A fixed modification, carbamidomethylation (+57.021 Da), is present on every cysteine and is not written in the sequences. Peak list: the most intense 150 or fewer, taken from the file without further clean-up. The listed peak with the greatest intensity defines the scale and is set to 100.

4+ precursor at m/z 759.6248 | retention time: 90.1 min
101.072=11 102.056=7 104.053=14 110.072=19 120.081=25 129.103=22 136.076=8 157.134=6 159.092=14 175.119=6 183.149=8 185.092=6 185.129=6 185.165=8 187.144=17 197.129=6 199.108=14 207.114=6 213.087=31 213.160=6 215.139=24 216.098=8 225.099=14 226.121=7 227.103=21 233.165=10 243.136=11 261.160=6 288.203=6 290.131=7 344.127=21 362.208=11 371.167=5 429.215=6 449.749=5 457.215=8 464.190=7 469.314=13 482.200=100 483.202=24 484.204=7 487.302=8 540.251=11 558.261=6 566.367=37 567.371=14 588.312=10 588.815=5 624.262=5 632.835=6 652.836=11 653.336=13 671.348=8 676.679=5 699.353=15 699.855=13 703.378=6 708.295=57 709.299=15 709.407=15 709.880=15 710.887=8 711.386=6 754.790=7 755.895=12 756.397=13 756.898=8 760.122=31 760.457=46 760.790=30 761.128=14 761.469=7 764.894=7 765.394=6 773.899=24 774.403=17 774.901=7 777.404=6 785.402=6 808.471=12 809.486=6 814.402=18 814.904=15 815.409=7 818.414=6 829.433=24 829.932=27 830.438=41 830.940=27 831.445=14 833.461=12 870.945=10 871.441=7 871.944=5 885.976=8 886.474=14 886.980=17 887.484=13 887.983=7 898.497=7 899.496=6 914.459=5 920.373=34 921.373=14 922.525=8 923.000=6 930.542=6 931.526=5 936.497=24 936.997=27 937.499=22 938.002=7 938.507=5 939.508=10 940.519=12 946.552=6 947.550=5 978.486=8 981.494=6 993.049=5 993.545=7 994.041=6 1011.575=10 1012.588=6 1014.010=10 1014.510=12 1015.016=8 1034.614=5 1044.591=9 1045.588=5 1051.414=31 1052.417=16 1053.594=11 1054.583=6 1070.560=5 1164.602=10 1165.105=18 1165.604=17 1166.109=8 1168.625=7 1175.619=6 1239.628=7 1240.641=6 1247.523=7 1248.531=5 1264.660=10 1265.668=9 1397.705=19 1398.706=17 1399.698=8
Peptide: HSEQPEPDMITIFIGTWNMGNAPPPKK (0.99)
Modified residues: none | Elemental formula: C136H207N35O40S2 | Monoisotopic mass: 3034.4681 Da | Matched intensity: 54% | Bond coverage: 16 of 26 | Protein: Phosphatidylinositol 3,4,5-trisphosphate 5-phosphatase 1 (INPP5D, Q92835) | Protein positions: 395-421 | Species: Homo sapiens | Precursor neutral mass: 3034.470 Da | Order not shown by the fragments: H1-S2, E3-Q4, P7-D8, G15-T16, W17-N18, G20-A22, P24-K27
Explained peaks:
- 482.200: b_4
- 708.295: b_6
- 830.438: y_15^2 13C2
- 566.367: y_5
- 920.373: b_8
- 1051.414: b_9
- 830.940: y_15^2 13C3
- 936.997: y_17^2 13C
- 829.932: y_15^2 13C
- 120.081: imm F
- 483.202: b_4 13C
- 936.497: y_17^2
- 829.433: y_15^2
- 129.103: y_1-H2O
- 937.499: y_17^2 13C2
- 344.127: internal PDM
- 1397.705: y_13
- 110.072: imm H
- 1165.105: y_21^2 13C
- 1398.706: y_13 13C
- 1165.604: y_21^2 13C2
- 886.980: y_16^2 13C2
- 1052.417: b_9 13C
- 699.353: y_13^2
- 709.299: b_6 13C
- 921.373: b_8 13C
- 104.053: imm M
- 225.099: b_2
- 567.371: y_5 13C
- 159.092: imm W
- 886.474: y_16^2 13C
- 469.314: y_4
- 756.397: y_14^2 13C
- 699.855: y_13^2 13C
- 887.484: y_16^2 13C3
- 808.471: y_8
- 755.895: y_14^2
- 362.208: internal TIF
- 101.072: imm Q
- 1164.602: y_21^2
- 939.508: y_9
- 1399.698: y_13 13C2
- 1166.109: y_21^2 13C3
- 457.215: internal PDMI
- 671.348: internal PDMITI
- 885.976: y_16^2
- 756.898: y_14^2 13C2
- 102.056: imm E
- 290.131: b_5^2
- 993.545: y_18^2 13C
- 1247.523: b_11-H2O
- 484.204: internal EQPE
- 938.002: y_17^2 13C3
- 1239.628: y_11
- 464.190: b_4-H2O
- 558.261: internal PDMIT
- 994.041: y_18^2 13C2
- 1240.641: y_11 13C
- 1248.531: b_11-H2O 13C
- 993.049: y_18^2

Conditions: In terms of species, the sample is from Homo sapiens. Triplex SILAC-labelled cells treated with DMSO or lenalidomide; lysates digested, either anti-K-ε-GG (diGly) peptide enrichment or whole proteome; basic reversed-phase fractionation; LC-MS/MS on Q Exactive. Recorded for this sample: extract: whole proteome; method: triplex SILAC (light/medium/heavy), basic reversed-phase fractionation, Q Exactive; silac mix: light DMSO, medium lenalidomide 1 uM, heavy lenalidomide 10 uM; fraction: 10. Proteolytic enzyme: trypsin. The peptide ions were fragmented by HCD.